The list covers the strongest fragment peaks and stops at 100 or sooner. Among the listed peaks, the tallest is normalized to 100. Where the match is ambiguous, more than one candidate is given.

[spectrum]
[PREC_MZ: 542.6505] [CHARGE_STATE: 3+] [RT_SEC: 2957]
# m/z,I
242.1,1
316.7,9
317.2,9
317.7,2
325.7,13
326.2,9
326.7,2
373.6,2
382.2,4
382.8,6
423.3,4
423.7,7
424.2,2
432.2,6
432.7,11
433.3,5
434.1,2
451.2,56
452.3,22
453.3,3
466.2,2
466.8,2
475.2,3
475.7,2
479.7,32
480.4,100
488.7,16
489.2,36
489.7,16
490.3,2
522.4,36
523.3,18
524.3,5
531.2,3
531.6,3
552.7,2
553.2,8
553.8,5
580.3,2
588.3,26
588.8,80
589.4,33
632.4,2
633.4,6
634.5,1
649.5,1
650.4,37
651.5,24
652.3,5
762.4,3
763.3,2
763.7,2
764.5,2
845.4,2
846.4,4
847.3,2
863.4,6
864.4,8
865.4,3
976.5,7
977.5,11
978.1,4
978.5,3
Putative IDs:
  (+304.21)-EAQETIQAK(+304.21)	99%
Molecular formula: C58[13C]14H122N14[15N]4O23
Matched intensity: 37%
Bond coverage: 5 of 8
Protein match: Heparin binding hemagglutinin HbhA (KY5_3754c, A0A291QAW6)
Measured neutral mass: 1624.930 Da
Order not shown by the fragments: E1-E4
Marked peaks: 325.7 = y3++, 432.2 = b5++, 451.2 = y1, 452.3 = y1 isotope, 479.7 = b6-H2O++, 489.2 = b6++, 522.4 = y2, 553.2 = b7++, 632.4 = y3-H2O, 650.4 = y3, 762.4 = b4, 863.4 = b5, 864.4 = y5, 865.4 = y5 isotope, 976.5 = b6

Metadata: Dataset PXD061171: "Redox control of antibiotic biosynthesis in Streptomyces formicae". The biological source of the sample is Streptomyces formicae. Proteins were cut into peptides with trypsin. MS/MS on Orbitrap Eclipse, fragmentation by CID. Fragment m/z values are accurate only to about 0.5.